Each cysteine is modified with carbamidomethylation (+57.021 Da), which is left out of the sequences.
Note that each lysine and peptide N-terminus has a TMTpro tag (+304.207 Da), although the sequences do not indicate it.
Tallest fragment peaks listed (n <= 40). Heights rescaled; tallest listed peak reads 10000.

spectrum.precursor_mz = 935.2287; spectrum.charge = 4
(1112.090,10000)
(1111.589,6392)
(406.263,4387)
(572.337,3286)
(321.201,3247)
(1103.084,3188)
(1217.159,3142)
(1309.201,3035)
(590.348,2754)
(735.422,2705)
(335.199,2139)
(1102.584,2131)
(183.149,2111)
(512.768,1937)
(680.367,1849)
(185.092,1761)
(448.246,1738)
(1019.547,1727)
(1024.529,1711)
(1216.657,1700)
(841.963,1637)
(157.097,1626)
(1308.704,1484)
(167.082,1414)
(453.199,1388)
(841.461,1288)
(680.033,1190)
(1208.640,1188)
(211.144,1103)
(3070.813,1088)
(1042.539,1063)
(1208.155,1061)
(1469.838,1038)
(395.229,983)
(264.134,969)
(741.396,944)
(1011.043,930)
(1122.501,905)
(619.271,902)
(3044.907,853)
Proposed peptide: TPSPPEEPSPLPS(+79.97)PTASPN(+0.98)HTLAPASPAPVRPR (low)
Observed mass: 3736.886 Da
Peak assignments:
- 395.229: internal PSPL
- 406.263: b1
- 453.199: internal PPEE
- 572.337: b3-H2O
- 590.348: b3
- 680.033: y20+++
- 680.367: y20+++ 13C
- 735.422: y14++
- 841.461: y16++
- 841.963: y16++ 13C
- 1011.043: y20-NH3++
- 1019.547: y20++
- 1024.529: b7-H2O
- 1042.539: b7
- 1102.584: y22-H3PO4++
- 1103.084: y22-H3PO4++ 13C
- 1469.838: y14

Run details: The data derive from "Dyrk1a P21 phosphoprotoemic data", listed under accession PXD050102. Species: Mus musculus. Recorded for this sample: material: whole brain; time: postnatal day 21; extract: phosphopeptide immunoaffinity enrichment. The sample was digested using trypsin. The spectra come from Orbitrap Fusion, and fragmentation was by HCD.